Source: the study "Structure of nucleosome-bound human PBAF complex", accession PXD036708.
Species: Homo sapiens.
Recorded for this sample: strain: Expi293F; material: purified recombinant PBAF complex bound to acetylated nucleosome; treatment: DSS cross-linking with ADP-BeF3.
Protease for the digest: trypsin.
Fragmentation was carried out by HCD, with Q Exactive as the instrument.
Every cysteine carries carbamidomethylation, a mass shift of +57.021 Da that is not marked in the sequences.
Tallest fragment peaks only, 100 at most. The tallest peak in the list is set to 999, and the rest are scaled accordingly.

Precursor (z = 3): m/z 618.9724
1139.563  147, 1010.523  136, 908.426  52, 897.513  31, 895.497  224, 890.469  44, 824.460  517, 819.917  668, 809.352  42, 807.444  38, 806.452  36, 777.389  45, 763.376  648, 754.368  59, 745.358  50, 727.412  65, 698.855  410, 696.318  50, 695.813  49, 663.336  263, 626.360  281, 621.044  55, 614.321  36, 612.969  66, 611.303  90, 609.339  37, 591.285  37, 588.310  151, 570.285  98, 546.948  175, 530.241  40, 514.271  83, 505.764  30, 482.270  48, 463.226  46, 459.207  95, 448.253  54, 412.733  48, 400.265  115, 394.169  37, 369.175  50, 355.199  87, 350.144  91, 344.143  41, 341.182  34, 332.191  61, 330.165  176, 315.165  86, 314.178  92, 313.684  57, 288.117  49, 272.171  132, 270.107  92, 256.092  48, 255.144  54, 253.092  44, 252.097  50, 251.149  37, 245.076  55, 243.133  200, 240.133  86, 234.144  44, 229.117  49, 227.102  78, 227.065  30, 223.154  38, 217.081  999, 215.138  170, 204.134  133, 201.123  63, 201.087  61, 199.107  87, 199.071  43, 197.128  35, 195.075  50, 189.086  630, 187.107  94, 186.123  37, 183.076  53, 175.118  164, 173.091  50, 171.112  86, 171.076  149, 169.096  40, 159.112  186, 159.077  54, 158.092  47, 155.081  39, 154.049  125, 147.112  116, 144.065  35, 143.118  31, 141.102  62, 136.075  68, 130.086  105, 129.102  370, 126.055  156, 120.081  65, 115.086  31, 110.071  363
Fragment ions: 217.081 b2, 819.917 y15++, 763.376 y14++, 189.086 a2, 824.460 y7, 698.855 y13++, 626.360 y5, 663.336 y12++, 895.497 y8, 243.133 int(EI), 159.112 int(SV-CO), 330.165 b3, 546.948 y15+++, 215.138 int(EI-CO), 175.118 y1, 1139.563 y10, 1010.523 y9, 272.171 y2, 400.265 y3, 570.285 y10++, 459.207 b4, 187.107 int(SV), 270.107 int(EAS-H2O), 611.303 y11-NH3++, 355.199 y6-H2O++, 199.107 int(PT), 171.112 int(PT-CO), 227.102 int(PE), 612.969 p-H2O+++, 727.412 y6, 201.123 int(VE-CO), 141.102 int(AP-CO), 201.087 int(EA), 754.368 y14-H2O++, 313.684 y5++, 245.076 int(ED), 255.144 y2-NH3, 448.253 y8++, 159.077 int(AS), 183.076 int(EA-H2O), 173.091 int(EA-CO), 229.117 int(VE), 288.117 int(EAS), 412.733 y7++, 158.092 y1-NH3, 199.071 b2-H2O, 344.143 int(VED), 530.241 b5, 169.096 int(AP), 609.339 y5-NH3, 806.452 y7-H2O, 505.764 y9++, 227.065 int(ED-H2O)
Peptide call: SEIEASVEDAPTPEKPR
ID confidence: 0.99
Other contenders: none
Chemical formula: C78H127N21O31 | Calculated mass: 1853.9007 Da | Matched intensity: 70% | Source protein: SWI/SNF complex subunit SMARCC2 (SMARCC2, Q8TAQ2) | Position in protein: 219-235 | Taxon: Homo sapiens | Measured neutral mass: 1853.895 Da | Cleavage: one end was not made by the enzyme | Order taken from the database: S1-E2, S6-V7, P13-E14